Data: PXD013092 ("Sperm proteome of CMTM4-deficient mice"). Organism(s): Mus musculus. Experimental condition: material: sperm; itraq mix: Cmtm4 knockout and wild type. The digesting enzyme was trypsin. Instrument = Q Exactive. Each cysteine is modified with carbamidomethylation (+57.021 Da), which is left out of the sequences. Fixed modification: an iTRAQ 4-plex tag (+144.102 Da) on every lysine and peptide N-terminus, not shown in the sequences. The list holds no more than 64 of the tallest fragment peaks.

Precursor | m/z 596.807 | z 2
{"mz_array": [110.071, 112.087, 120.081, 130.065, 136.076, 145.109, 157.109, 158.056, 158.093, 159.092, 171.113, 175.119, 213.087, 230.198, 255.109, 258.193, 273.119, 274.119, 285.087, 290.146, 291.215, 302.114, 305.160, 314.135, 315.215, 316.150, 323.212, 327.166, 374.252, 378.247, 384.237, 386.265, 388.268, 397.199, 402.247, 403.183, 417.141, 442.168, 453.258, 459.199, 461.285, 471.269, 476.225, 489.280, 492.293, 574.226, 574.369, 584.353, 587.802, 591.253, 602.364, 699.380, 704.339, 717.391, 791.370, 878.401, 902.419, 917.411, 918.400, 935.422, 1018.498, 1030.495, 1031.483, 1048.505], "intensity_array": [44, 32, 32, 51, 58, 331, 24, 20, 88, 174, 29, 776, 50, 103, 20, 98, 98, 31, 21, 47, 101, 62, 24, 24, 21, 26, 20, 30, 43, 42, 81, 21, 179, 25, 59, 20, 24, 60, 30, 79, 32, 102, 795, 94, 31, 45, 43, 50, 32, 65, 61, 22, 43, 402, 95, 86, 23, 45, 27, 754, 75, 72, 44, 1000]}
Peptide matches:
#1 LGSSLDWDR - confident
Molecular formula: C49[13C]3H81N14[15N]O17
Calculated mass: 1191.6006 Da
Explained intensity: 71%
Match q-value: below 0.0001
From protein: Valine--tRNA ligase (Vars1, Q9Z1Q9)
Location: 433-441
Taxon: Mus musculus
Measured neutral mass: 1191.599 Da
Order not fixed by the main ion series: none
Identified fragments: 476.225 y3; 175.119 y1; 935.422 y8; 717.391 b6; 145.109 tag ion; 159.092 immonium W; 230.198 a1; 471.269 b4-H2O; 258.193 b1; 273.119 y2-NH3; 791.370 y6; 489.280 b4; 158.093 y1-NH3; 878.401 y7; 384.237 b3-H2O; 459.199 y3-NH3; 1018.498 b8; 591.253 y4; 302.114 int(DW); 602.364 b5; 402.247 b3; 584.353 b5-H2O; 290.146 y2; 917.411 y8-H2O; 574.226 y4-NH3; 704.339 y5; 574.369 a5; 374.252 a3; 112.087 immonium R-NH3; 587.802 p-H2O^2; 461.285 a4; 274.119 int(DW-CO); 918.400 y8-NH3; 316.150 int(SLD); 417.141 int(DWD); 157.109 y1-H2O; 699.380 b6-H2O; 315.215 b2; 403.183 int(SSLD)